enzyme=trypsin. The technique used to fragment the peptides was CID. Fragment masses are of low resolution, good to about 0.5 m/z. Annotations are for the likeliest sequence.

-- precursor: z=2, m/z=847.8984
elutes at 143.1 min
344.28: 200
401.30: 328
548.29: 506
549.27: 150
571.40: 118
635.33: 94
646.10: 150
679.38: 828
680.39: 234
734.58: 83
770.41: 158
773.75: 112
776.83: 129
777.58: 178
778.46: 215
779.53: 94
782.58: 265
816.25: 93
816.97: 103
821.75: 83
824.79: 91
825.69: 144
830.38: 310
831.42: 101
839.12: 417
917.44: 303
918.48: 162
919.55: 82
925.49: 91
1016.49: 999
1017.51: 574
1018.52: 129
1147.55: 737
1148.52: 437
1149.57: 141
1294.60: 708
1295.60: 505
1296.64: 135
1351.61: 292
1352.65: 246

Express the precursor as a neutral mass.
1693.782 Da. Working: subtract the proton mass 1.00728 from the m/z, then multiply by 2.

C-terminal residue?
L/I, leucine or isoleucine.

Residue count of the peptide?
Number of residues: 15.

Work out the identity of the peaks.
344.28 (y(3)), 401.30 (y(4)), 548.29 (y(5)), 679.38 (y(6)), 778.46 (y(7)), 925.49 (y(8)), 770.41 (b(7)), 917.44 (b(8)), 1016.49 (b(9)), 1147.55 (b(10)), 1294.60 (b(11)), 1351.61 (b(12)), 782.58 (b(14) 2+ or y(14)-H2O 2+), 839.12 (prec-H2O 2+), 549.27 (y(5) isotope), 680.39 (y(6) isotope), 779.53 (y(7) isotope), 918.48 (b(8) isotope), 1017.51 (b(9) isotope), 1148.52 (b(10) isotope), 1295.60 (b(11) isotope), 1352.65 (b(12) isotope)

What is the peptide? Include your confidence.
- LHGDSPYFVMFGPDI - high

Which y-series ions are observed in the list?
y3, y4, y5, y6, y7 and y8.

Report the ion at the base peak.
You are looking at b(9) at m/z 1016.49, which corresponds to the first 9 residues (LHGDSPYFV), charge 1+.

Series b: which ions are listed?
b7, b8, b9, b10, b11 and b12.

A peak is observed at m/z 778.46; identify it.
m/z 778.46 is identified as y(7), representing the last 7 residues (VMFGPDI), charge 1+.